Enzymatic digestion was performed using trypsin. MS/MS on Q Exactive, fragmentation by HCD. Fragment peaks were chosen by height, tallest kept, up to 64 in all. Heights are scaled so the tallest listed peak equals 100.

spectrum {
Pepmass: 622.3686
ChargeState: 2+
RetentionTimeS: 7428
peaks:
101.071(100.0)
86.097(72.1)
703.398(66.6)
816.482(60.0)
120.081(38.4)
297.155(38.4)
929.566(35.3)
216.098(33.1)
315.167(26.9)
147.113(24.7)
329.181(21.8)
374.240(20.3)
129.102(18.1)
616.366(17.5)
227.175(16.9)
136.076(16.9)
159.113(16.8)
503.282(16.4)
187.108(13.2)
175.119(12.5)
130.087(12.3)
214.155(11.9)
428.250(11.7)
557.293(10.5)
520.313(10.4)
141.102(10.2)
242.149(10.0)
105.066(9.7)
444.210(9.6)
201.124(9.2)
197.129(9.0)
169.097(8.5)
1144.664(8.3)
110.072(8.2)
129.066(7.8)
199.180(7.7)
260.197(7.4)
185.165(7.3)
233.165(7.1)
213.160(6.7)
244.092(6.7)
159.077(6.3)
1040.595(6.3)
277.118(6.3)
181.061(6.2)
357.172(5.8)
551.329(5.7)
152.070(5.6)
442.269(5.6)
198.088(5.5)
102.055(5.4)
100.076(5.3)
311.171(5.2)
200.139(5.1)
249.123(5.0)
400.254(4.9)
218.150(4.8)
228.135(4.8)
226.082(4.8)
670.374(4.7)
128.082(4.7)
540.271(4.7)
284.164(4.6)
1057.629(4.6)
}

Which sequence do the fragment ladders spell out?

The precursor, m/z 622.3686 with charge state 2+, has neutral mass 1242.723 Da.

Series: y; read from: C-terminus; start: water plus a proton (19.018):
y1 147.113: +128.095 = K
y2 260.197: +113.084 = L/I
y3 374.240: +114.043 = N
y4 503.282: +129.042 = E
y5 616.366: +113.084 = L/I
y6 703.398: +87.032 = S
y7 816.482: +113.084 = L/I
y8 929.566: +113.084 = L/I
y9 1057.629: +128.063 = Q
y10 1144.664: +87.035 = S
End of the y ladder to MH+: 99.07 = V

For the b series, read from the N-terminus and start from a proton (1.007):
b2 187.108: +186.101 = a gap (could be S + V, in either order)
b3 315.167: +128.059 = Q
b4 428.250: +113.083 = L/I

The assignment is VSQLLSLENIK, and calculation gives its mass as 1242.718 Da. Note that the steps do not separate L from I.

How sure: confident
Fragment matches: {"Imm-Q": 101.071, "Imm-L/I": 86.097, "y6+": 703.398, "y7+": 816.482, "b3-H2O+": 297.155, "y8+": 929.566, "int SQ": 216.098, "b3+": 315.167, "y1+": 147.113, "int SQL": 329.181, "y3+": 374.240, "y1-H2O+": 129.102, "y5+": 616.366, "int LL": 227.175, "a2+": 159.113, "y4+": 503.282, "b2+": 187.108, "y1-NH3+": 130.087, "int QL-CO": 214.155, "b4+": 428.250, "y9-H2O++": 520.313, "int QL": 242.149, "int SLEN": 444.210, "int LS": 201.124, "b2-H2O+": 169.097, "y10+": 1144.664, "int LL-CO": 199.180, "y2+": 260.197, "int EN": 244.092, "y9-NH3+": 1040.595, "int SQLL": 442.269, "int SQ-H2O": 198.088, "Imm-E": 102.055, "int SQL-H2O": 311.171, "int NI-CO": 200.139, "a4+": 400.254, "int NI": 228.135, "int EN-H2O": 226.082, "y9+": 1057.629}